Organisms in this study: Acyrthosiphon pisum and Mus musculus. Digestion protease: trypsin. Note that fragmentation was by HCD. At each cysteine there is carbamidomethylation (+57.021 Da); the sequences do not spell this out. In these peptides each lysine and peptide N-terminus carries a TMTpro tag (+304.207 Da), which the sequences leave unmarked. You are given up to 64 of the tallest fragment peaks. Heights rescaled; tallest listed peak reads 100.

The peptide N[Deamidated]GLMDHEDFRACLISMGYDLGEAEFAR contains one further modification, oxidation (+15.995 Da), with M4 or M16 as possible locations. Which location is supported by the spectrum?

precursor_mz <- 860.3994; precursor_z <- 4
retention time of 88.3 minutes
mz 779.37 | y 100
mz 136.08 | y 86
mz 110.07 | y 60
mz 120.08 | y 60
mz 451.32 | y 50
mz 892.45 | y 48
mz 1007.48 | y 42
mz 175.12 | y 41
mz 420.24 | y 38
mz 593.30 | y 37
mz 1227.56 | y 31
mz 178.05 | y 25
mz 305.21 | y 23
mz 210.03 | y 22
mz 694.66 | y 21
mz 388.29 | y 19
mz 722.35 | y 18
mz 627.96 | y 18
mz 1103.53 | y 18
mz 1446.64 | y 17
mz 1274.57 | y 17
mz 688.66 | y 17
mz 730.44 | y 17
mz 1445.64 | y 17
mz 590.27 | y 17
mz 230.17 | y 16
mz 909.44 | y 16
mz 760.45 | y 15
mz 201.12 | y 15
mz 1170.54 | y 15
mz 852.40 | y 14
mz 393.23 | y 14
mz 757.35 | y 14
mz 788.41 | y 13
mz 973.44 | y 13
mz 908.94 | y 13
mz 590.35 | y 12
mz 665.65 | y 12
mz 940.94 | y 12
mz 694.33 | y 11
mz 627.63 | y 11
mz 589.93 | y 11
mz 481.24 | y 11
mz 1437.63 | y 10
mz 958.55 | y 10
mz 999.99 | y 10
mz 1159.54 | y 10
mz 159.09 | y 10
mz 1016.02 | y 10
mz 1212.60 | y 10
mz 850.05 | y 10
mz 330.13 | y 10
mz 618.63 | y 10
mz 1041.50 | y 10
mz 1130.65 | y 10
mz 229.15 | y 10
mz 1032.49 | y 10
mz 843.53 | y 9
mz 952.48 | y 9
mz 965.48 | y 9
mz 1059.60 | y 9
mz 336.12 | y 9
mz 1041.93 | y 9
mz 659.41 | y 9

Site = M4; peptide = N[Deamidated]GLM[Oxidation]DHEDFRACLISMGYDLGEAEFAR. Fits M4, not M16: b5 at 852.40, y19++ at 1103.53 and y13 at 1445.64.

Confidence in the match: firm
Matched peaks: 110.07 imm H | 120.08 imm F | 136.08 imm Y | 175.12 y1 | 201.12 internal-IS | 305.21 tag ion | 330.13 internal-EAE | 336.12 internal-GYD | 393.23 y3 | 420.24 b1 | 589.93 b12+++ | 590.27 b12+++ isotope | 590.35 b3 | 593.30 y5 | 627.63 b13+++ | 627.96 b13+++ isotope | 694.33 b15+++ | 694.66 b15+++ isotope | 722.35 y6 | 779.37 y7 | 788.41 b5-CH4SO | 852.40 b5 | 892.45 y8 | 940.94 b13++ | 1007.48 y9 | 1103.53 y19++ | 1170.54 y10 | 1227.56 y11 | 1445.64 y13 | 1446.64 y13 isotope